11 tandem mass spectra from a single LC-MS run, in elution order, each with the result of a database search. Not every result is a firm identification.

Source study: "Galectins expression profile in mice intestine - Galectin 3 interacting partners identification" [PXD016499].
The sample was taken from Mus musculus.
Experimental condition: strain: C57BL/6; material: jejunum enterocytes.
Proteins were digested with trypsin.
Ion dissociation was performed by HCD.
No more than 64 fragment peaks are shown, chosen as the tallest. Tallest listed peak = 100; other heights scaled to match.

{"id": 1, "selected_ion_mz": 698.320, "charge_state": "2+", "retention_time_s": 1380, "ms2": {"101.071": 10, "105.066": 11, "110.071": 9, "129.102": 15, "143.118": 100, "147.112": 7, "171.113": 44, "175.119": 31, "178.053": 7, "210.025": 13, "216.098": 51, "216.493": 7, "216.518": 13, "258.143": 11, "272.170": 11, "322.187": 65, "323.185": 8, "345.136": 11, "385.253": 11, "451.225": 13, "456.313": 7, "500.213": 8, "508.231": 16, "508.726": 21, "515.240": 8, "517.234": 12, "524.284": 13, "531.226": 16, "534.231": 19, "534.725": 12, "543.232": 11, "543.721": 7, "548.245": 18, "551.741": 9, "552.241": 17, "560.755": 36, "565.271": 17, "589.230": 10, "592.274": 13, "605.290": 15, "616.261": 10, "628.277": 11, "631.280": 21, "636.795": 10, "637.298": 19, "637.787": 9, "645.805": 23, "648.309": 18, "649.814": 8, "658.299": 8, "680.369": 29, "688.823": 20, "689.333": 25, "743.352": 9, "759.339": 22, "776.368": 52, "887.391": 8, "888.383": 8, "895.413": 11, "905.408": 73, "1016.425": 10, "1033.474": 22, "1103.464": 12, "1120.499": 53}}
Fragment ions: no assignments
Proposed sequence: not identified

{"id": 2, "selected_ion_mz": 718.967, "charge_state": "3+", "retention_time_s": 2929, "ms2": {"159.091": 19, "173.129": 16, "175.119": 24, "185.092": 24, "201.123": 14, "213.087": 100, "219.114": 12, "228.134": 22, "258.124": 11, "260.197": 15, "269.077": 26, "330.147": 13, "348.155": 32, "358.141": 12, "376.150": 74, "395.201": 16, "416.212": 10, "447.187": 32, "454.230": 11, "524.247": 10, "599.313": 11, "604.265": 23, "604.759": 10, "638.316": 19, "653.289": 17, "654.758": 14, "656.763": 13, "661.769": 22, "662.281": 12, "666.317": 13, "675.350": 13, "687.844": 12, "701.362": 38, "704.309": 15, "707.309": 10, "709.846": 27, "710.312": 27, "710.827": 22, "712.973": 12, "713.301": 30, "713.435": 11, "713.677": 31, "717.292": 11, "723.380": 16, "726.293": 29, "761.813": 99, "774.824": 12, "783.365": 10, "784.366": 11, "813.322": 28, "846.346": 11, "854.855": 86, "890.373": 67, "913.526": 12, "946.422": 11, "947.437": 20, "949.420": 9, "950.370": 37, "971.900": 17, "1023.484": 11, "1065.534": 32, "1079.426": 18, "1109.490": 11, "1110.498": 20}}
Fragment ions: 213.09 b2, 761.81 y12^2+, 854.86 y13^2+, 376.15 b3, 890.37 y14^2+, 950.37 y7, 348.16 a3, 447.19 b4, 713.30 prec-NH3^3+, 726.29 y11^2+, 813.32 y6, 185.09 a2, 175.12 y1, 604.27 y9^2+, 661.77 y10^2+, 159.09 Imm-W, 1079.43 y8, 653.29 y5, 971.90 y15^2+, 395.20 y3, 704.31 b6, 712.97 prec-H2O^3+, 358.14 b3-H2O, 258.12 int(AW), 717.29 y11-H2O^2+, 846.35 y13-NH3^2+, 524.25 y4
Proposed sequence: [+26.0157]-EGYAWAEDKEHC[+57.0215]EEYGR
ID confidence: strong, 90%
Backbone bonds with an ion: 14 of 16

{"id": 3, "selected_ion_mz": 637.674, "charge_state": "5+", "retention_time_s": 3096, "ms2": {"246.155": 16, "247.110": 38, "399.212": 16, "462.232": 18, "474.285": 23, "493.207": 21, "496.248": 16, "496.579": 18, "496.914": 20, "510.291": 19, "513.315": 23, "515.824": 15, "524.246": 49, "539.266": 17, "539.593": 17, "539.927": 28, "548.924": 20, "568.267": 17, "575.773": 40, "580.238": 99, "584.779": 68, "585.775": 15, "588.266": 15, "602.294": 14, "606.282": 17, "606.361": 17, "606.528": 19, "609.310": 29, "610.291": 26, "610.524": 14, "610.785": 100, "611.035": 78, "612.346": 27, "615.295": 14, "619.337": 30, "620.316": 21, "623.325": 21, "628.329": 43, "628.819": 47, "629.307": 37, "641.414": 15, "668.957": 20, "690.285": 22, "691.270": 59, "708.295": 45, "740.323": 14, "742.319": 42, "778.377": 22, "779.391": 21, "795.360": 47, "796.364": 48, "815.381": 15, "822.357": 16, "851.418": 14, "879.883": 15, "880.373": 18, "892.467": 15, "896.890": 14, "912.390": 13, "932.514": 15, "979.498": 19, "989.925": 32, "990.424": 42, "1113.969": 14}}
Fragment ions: no assignments
Proposed sequence: unidentified

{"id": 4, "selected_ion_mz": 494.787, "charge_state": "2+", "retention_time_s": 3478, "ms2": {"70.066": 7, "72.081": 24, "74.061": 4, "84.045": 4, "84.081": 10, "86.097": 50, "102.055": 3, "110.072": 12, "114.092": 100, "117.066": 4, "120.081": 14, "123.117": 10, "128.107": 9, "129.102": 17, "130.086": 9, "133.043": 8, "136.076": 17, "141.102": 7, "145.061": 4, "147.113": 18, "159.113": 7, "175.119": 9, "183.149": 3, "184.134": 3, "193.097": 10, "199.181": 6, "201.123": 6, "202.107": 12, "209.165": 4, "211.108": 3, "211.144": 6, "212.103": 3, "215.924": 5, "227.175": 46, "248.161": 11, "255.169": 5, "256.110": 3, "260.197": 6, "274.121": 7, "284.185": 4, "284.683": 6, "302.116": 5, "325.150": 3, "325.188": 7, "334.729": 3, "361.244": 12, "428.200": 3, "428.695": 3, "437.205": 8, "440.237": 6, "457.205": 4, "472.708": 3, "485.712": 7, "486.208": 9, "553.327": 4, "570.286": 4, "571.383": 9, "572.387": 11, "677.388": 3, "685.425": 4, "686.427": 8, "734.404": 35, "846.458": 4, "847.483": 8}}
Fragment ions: 114.09 a1, 86.10 Imm-L/I, 227.18 a2, 734.40 y7, 72.08 Imm-V, 147.11 y1, 129.10 y1-H2O, 361.24 y3, 84.08 Imm-K-NH3, 130.09 y1-NH3, 847.48 y8, 260.20 y2, 255.17 b2, 145.06 int(GS), 74.06 Imm-T, 117.07 int(GS-CO), 84.05 Imm-Q-NH3, 677.39 y6
Proposed sequence: [+42.0106]-VIGSTQTIK
ID confidence: strong, 85%
Backbone bonds with an ion: 6 of 8

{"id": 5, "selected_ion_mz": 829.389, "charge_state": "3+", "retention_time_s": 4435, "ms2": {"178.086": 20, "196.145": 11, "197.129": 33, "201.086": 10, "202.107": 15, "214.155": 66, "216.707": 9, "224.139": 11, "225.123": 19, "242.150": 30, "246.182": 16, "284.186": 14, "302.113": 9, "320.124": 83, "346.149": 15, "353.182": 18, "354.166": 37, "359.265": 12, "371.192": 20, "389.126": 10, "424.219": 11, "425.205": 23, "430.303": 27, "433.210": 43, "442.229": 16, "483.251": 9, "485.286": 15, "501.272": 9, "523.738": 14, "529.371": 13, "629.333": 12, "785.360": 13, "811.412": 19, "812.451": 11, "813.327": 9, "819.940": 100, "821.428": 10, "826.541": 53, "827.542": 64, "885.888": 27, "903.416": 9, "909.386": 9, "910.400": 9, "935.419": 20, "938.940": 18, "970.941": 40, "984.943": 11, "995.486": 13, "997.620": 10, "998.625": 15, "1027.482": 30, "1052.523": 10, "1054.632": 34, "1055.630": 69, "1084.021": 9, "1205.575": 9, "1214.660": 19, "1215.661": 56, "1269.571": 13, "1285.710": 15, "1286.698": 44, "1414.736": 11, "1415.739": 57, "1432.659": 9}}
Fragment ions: 320.12 b2, 433.21 b3, 970.94 y19^2+, 1027.48 y20^2+, 885.89 y17^2+, 935.42 y18^2+, 178.09 a1, 938.94 y19-CH4SO^2+, 995.49 y20-CH4SO^2+, 1269.57 y13, 1084.02 y21^2+, 302.11 b2-H2O, 1205.58 y13-CH4SO
Proposed sequence: [+42.0106]-YNLIAVSNHYGGM[+15.9949]GGGHYTAFAK
ID confidence: very weak, 25%

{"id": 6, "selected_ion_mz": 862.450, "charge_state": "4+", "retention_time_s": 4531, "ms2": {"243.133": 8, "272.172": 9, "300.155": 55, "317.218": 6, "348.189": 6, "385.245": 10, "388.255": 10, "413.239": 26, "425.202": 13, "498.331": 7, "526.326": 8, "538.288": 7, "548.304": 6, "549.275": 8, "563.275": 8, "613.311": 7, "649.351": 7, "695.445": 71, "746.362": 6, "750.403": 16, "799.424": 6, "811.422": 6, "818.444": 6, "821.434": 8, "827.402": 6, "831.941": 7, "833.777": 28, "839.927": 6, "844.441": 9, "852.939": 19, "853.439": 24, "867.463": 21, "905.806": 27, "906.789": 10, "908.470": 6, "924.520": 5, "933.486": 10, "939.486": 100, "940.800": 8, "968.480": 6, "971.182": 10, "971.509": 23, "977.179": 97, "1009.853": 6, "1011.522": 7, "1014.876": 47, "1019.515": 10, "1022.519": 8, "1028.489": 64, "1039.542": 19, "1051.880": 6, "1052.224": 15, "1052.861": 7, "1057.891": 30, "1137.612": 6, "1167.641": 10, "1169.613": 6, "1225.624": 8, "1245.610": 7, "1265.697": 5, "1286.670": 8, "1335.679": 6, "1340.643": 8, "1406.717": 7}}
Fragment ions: 300.16 b3, 413.24 b4, 1039.54 y19^2+, 750.40 y7, 385.25 a4, 933.49 b25^3+, 1022.52 y10, 821.43 y8, 526.33 b5, 940.80 y25^3+, 649.35 y6, 498.33 a5, 348.19 y3, 908.47 y9, 799.42 b7, 1137.61 y21^2+, 548.30 y5
Proposed sequence: GLEILTD[+57.0215]MSRPVQLSDRETLLNSATTSLNSK
ID confidence: very weak, 30%
Other contenders: GLEILTDM[+57.0215]SRPVQLSDRETLLNSATTSLNSK (very weak, 5%)
These differ only in where the modification sits.

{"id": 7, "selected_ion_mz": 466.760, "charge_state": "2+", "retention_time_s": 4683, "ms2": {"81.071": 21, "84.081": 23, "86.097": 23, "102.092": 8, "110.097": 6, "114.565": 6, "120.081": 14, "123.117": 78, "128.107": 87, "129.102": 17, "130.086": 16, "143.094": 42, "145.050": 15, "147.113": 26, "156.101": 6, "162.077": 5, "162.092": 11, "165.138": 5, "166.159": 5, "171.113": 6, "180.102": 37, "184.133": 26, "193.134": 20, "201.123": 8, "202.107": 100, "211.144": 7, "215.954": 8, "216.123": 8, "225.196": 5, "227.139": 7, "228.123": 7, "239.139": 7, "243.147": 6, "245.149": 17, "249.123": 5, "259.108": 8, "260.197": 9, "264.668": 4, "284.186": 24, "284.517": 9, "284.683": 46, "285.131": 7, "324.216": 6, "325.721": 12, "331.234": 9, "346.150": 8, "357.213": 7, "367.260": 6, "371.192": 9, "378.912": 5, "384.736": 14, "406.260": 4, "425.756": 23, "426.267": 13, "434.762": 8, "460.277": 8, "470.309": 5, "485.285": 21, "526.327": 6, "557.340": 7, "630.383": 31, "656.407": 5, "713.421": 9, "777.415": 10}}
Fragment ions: 128.11 a1, 630.38 y6, 147.11 y1, 86.10 Imm-L/I, 84.08 Imm-K-NH3, 129.10 y1-H2O, 130.09 y1-NH3, 777.42 y7, 371.19 int(GLEA), 331.23 y3, 713.42 y7-CH4SO, 260.20 y2, 460.28 y4, 434.76 prec-CH4SO^2+, 239.14 b2-CH4SO, 156.10 b1
Proposed sequence: [+42.0106]-LM[+15.9949]GLEALK
ID confidence: moderate, 75%

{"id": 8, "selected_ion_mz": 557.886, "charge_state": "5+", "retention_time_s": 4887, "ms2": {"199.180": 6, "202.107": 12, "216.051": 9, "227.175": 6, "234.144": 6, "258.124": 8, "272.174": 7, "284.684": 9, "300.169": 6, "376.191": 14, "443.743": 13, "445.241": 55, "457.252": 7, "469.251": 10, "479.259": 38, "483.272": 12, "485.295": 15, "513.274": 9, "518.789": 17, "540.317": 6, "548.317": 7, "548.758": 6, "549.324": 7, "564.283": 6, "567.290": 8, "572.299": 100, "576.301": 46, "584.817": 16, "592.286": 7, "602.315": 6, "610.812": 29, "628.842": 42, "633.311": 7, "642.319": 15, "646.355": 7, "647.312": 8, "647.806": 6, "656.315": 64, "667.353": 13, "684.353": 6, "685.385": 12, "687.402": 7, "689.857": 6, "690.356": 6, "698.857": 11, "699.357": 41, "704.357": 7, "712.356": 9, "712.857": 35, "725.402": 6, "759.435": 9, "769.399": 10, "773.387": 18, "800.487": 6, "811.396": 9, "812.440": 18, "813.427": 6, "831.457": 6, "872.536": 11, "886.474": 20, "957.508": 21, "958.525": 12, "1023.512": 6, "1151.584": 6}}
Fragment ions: 572.30 y10^2+, 445.24 y4, 628.84 y11^2+, 699.36 b6-H2O, 479.26 y9^2+, 957.51 y9, 886.47 y8, 812.44 b7-H2O, 773.39 y7, 443.74 y8^2+, 685.39 y12^2+, 258.12 int(WA), 272.17 int(LW-CO), 457.25 y12^3+, 234.14 y2, 690.36 y18^3+, 199.18 int(LL-CO), 300.17 int(LW), 227.18 int(LL)
Proposed sequence: [+57.0215]-KPTTTMIPDVDC[+57.0215]LLWAIGRDPNSK
ID confidence: very weak, 35%

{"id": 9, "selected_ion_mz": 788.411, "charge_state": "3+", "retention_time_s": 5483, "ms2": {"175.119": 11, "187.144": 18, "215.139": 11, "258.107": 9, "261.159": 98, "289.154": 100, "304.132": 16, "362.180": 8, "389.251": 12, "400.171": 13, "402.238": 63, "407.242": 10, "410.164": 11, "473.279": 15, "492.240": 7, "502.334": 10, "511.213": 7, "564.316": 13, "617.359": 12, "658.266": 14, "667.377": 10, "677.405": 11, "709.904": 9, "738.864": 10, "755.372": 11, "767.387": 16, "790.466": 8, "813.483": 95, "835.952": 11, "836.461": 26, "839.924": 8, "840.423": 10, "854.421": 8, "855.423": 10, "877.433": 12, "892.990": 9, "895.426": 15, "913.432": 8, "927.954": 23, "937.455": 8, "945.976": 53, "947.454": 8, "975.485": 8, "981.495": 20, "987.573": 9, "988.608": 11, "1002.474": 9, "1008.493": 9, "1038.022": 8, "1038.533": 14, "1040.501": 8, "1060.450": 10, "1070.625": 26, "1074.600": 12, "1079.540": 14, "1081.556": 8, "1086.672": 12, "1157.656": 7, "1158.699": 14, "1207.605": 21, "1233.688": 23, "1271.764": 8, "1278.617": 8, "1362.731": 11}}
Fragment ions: 289.15 b2, 261.16 a2, 813.48 y7, 402.24 b3, 945.98 y18^2+, 1070.63 y10, 1233.69 y11, 981.50 y19^2+, 473.28 b4, 1038.53 y20^2+ isotope, 617.36 y5, 389.25 y3, 1362.73 y12, 667.38 int(PVDINK), 502.33 y4, 840.42 y16^2+ isotope, 407.24 y7^2+, 1038.02 y20^2+, 839.92 y16^2+, 937.46 y18-NH3^2+
Proposed sequence: [+26.0157]-VYLAPDGTSAEYGSIPVDINKK
ID confidence: strong, 85%
Backbone bonds with an ion: 11 of 21

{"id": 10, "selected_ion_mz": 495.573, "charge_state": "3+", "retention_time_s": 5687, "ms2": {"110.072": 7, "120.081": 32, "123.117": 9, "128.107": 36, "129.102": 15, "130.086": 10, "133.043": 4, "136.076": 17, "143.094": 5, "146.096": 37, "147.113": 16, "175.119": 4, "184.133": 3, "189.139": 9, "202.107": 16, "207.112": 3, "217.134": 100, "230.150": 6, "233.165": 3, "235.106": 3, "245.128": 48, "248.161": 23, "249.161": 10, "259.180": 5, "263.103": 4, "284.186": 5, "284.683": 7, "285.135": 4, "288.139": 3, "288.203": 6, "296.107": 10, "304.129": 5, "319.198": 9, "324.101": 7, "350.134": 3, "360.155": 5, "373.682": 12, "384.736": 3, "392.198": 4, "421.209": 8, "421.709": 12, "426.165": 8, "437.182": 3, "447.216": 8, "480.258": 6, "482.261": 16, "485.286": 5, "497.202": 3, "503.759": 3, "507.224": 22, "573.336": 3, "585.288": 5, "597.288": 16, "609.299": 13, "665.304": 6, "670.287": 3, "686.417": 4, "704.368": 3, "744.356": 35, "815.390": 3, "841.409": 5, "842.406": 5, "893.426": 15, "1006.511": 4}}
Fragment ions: 128.11 a1, 120.08 Imm-F, 136.08 Imm-Y, 893.43 y7, 609.30 y5, 373.68 y6^2+, 447.22 y7^2+, 110.07 Imm-H, 665.30 y10^2+, 480.26 y4, 585.29 y9^2+, 175.12 y1, 1006.51 y8, 133.04 Imm-C(cam), 437.18 int(C[+57.0215]YI), 503.76 y8^2+, 288.14 a2
Proposed sequence: [+42.0106]-IC[+57.0215]YIFHETFGR
ID confidence: moderate, 70%

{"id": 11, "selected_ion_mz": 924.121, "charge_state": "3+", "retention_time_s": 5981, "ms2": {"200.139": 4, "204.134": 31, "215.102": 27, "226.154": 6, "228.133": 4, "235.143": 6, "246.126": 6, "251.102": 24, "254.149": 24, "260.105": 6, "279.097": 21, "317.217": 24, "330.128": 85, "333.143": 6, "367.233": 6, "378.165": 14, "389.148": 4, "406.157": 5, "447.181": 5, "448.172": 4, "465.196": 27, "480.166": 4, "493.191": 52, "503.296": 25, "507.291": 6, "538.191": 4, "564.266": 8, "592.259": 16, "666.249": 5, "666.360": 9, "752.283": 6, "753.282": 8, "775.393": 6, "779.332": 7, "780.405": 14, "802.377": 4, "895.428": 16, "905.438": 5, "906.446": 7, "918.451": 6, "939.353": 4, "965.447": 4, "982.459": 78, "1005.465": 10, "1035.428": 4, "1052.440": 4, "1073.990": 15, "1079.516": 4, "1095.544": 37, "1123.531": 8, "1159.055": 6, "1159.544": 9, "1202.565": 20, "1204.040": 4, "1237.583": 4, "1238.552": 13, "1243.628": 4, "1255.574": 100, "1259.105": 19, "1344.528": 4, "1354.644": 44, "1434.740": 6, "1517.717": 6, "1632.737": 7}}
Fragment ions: 254.15 b2, 1202.57 y21^2+, 1259.11 y22^2+, 1073.99 y18^2+, 1005.47 y17^2+, 1123.53 y19^2+, 226.15 a2, 507.29 b5-H2O, 775.39 y13^2+, 1159.06 y20^2+, 367.23 b3, 918.45 prec-NH3^3+
Proposed sequence: [+26.0157]-VQISAVHSEEDIDRC[+57.0215]VEAFVEVGR
ID confidence: very weak, 30%